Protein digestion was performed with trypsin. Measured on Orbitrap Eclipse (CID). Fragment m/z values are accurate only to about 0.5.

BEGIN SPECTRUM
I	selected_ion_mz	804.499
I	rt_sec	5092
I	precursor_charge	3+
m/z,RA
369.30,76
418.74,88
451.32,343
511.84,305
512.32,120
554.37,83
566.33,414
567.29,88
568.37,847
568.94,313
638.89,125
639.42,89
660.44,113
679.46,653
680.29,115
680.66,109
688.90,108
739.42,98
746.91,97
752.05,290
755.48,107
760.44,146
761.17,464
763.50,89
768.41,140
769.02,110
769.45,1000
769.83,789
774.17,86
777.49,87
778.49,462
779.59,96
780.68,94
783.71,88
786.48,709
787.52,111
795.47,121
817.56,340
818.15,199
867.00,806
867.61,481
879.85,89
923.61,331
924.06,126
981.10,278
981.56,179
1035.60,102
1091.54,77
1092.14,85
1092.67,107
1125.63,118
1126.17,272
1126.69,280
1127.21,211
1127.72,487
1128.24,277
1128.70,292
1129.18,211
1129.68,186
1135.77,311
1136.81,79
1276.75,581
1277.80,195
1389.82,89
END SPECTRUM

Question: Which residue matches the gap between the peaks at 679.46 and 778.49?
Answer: The match is valine (V): gap 99.03, residue mass 99.07.

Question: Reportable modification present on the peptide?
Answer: The answer is yes: a TMTpro tag on the N-terminus, a TMTpro tag on K1 and a TMTpro tag on K14.

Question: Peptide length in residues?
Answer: The peptide is 14 residues long.

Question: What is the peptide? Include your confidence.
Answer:
- [TMTpro]-K[TMTpro]VWLPSGGSLVIDK[TMTpro] 99%

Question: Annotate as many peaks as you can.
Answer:
* 451.32 = y1
* 566.33 = y2
* 679.46 = y3
* 778.49 = y4
* 1035.60 = y7
* 1092.67 = y8
* 1276.75 = y10
* 638.89 = y10^2+
* 1389.82 = y11
* 369.30 = b1^2+
* 418.74 = b2^2+
* 511.84 = b3^2+
* 1135.77 = b4
* 568.37 = b4^2+
* 660.44 = b6^2+
* 688.90 = b7^2+
* 761.17 = b9^2+
* 817.56 = b10^2+
* 867.00 = b11^2+
* 923.61 = b12^2+
* 981.10 = b13^2+
* 752.05 = b9-H2O^2+
* 567.29 = y2 isotope
* 680.29 = y3 isotope
* 779.59 = y4 isotope
* 1136.81 = b4 isotope
* 1277.80 = y10 isotope

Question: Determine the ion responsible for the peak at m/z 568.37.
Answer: At m/z 568.37 the ion is b4^2+, which denotes the first 4 residues (KVWL), charge 2+.

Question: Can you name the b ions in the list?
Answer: b1, b2, b3, b4, b6, b7, b9, b10, b11, b12 and b13.